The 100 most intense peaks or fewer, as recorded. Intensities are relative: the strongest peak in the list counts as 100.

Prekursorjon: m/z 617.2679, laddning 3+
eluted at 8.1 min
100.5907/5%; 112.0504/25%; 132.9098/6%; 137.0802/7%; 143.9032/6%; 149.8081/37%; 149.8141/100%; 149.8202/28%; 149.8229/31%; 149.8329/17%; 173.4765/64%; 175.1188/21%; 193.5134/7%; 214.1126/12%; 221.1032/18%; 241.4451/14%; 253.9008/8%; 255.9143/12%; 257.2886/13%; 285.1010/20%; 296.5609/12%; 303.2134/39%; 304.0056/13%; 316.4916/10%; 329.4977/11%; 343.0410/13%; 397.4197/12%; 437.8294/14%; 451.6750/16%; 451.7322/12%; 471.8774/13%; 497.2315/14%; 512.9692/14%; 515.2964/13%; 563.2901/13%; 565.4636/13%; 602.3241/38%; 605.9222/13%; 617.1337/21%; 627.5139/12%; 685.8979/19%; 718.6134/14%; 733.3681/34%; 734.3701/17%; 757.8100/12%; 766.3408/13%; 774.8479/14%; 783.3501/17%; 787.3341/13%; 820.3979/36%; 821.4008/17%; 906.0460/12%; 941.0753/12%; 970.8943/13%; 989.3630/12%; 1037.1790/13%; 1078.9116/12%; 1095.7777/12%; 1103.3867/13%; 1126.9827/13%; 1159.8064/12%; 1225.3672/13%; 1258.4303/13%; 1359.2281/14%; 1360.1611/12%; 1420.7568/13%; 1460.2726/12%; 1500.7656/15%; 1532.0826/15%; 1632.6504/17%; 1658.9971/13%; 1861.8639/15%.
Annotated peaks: 303.21 y2, 602.32 y5, 820.40 y7, 733.37 y6, 175.12 y1, 285.10 b2, 221.10 b2-CH4SO, 734.37 y6 iso1, 783.35 y15++, 821.40 y7 iso1, 451.68 b9++, 515.30 y4
Best hit: M[+15.9949]HTNSGSGNQSMSPDKR, probability 0.98
Matched intensity: 23%
Source protein: DUF1934 domain-containing protein (K1I37_02710, T0CJC6)
Observed mass: 1848.782 Da
Order not shown by the fragments: M1-H2, T3-N9, P14-D15

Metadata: Biological source: Alicyclobacillus acidoterrestris. Sample details: material: cells; medium: AAM medium. The peptides come from proteins digested with trypsin. MS instrument: Q Exactive HF | fragmentation: HCD.